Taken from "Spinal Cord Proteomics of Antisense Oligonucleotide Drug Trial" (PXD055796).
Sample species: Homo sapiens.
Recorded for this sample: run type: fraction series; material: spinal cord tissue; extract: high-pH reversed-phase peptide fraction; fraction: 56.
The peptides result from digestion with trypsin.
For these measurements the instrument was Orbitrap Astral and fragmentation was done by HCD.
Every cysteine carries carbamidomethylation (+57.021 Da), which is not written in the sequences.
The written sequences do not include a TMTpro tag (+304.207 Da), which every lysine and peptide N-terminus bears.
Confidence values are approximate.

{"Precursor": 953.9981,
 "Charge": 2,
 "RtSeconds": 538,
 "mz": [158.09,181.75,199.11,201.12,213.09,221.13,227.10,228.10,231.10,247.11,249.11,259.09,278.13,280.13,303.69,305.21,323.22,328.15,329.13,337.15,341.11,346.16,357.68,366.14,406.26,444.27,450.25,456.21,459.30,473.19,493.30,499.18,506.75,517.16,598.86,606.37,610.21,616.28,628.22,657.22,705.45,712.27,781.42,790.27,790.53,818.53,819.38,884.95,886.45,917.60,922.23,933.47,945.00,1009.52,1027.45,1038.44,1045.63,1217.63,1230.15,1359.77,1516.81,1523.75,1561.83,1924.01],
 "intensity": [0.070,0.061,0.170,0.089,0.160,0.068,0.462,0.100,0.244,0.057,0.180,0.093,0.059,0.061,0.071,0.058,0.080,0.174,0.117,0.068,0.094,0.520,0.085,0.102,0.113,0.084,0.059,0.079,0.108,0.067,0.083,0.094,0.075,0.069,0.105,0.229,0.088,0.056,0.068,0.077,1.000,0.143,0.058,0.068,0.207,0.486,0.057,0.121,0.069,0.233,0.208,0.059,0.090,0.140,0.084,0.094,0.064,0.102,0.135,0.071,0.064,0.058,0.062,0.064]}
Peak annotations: 199.11 = int PE-28 | 201.12 = int SL | 227.10 = int PE | 231.10 = y2-18 | 249.11 = y2 | 305.21 = intact tag | 328.15 = y3-18 | 346.16 = y3 | 406.26 = b1 | 456.21 = y4-18 | 493.30 = b2 | 606.37 = b3 | 705.45 = b4 | 790.53 = a5 | 818.53 = b5 | 917.60 = b6 | 945.00 = p-18^2 | 1561.83 = b12
Matches:
1. TSLVIVESADNQPET, probability 0.99
Monoisotopic mass: 1905.9856 Da
Precursor error: -2.1 ppm
Intensity explained: 53%
Backbone bonds with an ion: 8 of 14
Protein: Ankyrin-2 (ANK2, Q01484)
Location: 3844-3858
Taxon: Homo sapiens
Peptide ends: one end was not made by the enzyme